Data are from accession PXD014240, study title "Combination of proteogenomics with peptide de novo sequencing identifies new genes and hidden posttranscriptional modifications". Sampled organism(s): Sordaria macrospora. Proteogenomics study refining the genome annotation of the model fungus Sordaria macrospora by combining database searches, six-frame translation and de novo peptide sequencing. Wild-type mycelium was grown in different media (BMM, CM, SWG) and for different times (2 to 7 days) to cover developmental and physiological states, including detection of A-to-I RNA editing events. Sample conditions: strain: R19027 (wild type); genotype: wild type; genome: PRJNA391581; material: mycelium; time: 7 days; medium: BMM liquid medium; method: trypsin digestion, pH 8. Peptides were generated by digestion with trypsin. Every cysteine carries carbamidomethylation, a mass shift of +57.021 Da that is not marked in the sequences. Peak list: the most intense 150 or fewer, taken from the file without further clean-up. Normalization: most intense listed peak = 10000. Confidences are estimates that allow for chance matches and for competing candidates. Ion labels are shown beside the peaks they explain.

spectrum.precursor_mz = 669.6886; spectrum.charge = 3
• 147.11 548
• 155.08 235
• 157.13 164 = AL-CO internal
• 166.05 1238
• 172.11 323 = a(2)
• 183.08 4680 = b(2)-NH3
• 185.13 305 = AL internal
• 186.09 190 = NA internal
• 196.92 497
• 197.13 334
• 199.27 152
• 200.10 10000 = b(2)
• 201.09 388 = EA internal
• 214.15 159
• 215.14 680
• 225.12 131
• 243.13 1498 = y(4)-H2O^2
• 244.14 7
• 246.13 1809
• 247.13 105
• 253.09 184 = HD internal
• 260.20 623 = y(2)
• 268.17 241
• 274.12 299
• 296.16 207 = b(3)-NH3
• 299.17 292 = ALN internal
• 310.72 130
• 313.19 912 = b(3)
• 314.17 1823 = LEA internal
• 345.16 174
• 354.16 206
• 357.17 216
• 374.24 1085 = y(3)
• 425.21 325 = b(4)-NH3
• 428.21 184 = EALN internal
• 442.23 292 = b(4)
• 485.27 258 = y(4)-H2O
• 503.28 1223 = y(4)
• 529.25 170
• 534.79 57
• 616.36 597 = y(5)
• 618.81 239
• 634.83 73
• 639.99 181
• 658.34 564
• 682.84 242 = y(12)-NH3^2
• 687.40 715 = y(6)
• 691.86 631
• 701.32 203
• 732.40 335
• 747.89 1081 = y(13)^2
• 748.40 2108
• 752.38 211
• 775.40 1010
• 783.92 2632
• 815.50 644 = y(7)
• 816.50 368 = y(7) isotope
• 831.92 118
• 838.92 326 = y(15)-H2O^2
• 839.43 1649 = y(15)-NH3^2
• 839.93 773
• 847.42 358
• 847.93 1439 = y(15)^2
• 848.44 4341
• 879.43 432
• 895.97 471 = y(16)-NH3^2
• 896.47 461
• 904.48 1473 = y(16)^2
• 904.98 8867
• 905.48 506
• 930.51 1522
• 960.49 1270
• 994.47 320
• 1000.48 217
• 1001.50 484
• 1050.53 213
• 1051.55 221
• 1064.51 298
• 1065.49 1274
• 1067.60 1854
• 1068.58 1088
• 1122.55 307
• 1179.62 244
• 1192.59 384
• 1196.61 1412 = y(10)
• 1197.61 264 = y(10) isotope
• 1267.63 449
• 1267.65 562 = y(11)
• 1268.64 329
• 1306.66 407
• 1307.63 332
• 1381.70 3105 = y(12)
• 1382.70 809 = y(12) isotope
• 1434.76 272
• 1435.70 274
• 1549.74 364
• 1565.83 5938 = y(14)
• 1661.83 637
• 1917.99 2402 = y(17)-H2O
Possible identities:
- AQLEALNAEHDKAIENLK (prob. 0.99)
Modified residues: none
Elemental formula: C86H143N25O30
Theoretical neutral mass: 2006.0433 Da
Precursor mass error: +0.3 ppm
Share of listed intensity explained: 52%
Cleavages seen: 13 of 17
Neutral mass: 2006.044 Da